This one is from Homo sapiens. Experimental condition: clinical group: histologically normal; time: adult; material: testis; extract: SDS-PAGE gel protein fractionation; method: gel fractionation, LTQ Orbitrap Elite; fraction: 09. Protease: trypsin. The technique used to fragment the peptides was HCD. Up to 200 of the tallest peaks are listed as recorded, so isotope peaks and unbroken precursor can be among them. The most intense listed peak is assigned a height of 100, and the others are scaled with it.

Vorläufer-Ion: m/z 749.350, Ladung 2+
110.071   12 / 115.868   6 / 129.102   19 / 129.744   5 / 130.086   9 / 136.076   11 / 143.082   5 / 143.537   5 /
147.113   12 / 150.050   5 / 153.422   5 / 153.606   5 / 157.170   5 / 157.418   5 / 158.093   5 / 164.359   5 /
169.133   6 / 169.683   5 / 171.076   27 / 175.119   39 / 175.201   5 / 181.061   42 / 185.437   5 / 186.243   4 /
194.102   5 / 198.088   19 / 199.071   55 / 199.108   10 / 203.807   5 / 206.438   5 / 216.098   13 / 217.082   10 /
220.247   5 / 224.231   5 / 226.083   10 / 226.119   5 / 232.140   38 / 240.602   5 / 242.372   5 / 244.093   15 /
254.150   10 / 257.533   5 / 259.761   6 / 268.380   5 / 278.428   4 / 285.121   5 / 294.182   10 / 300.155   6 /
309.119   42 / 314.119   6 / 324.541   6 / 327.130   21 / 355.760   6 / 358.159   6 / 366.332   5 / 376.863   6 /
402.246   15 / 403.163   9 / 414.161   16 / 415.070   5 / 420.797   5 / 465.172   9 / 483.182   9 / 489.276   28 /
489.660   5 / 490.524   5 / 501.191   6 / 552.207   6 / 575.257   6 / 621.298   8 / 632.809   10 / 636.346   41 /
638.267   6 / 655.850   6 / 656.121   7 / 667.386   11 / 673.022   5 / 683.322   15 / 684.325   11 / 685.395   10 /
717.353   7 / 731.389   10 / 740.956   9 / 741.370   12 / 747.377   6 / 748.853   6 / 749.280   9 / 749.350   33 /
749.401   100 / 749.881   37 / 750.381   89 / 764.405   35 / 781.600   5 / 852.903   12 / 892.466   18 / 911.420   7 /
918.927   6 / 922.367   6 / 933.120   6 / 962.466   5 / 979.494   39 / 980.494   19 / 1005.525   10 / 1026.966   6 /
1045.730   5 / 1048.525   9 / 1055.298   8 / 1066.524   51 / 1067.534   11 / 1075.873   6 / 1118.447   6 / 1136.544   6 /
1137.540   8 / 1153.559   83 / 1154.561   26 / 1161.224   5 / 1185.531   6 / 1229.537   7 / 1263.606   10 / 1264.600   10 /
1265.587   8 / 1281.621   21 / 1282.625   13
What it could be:
* [Acetyl]-SSQSSSQQFSGIGR (confidence 99%)
Chemical formula: C60H96N20O25
Theoretical neutral mass: 1496.6855 Da
Bond coverage: 11 of 13
Protein match: Probable ATP-dependent RNA helicase DDX17 (DDX17, Q92841)
Taxon: Homo sapiens
Stretches of unproven order: S1-S2, G11-I12
Peak assignments: y(1)+ +R (175.119), y(2)+ +G (232.140), y(4)+ +GI (402.246), y(5)+ +S (489.276), y(6)+ +F (636.346), y(7)+ +Q (764.405), y(8)+ +Q (892.466), y(9)+ +S (979.494), y(10)+ +S (1066.524), y(11)+ +S (1153.559), y(12)+ +Q (1281.621), b(2)+ +[Acetyl]-SS (217.082), y(1)-NH3+ (158.093), y(7)-NH3+ (747.377), y(9)-NH3+ (962.466), y(10)-H2O+ (1048.525), y(12)-H2O+ (1263.606), y(12)-NH3+ (1264.600), b(2)-H2O+ (199.071), b(3)-H2O+ (327.130), b(4)-H2O+ (414.161), b(5)-H2O+ (501.191), parent++ (749.350), internal SQ-H2O (198.088), internal SQ (216.098), y(9)+ 13C (980.494), y(10)+ 13C (1067.534), y(11)+ 13C (1154.561), y(12)+ 13C (1282.625)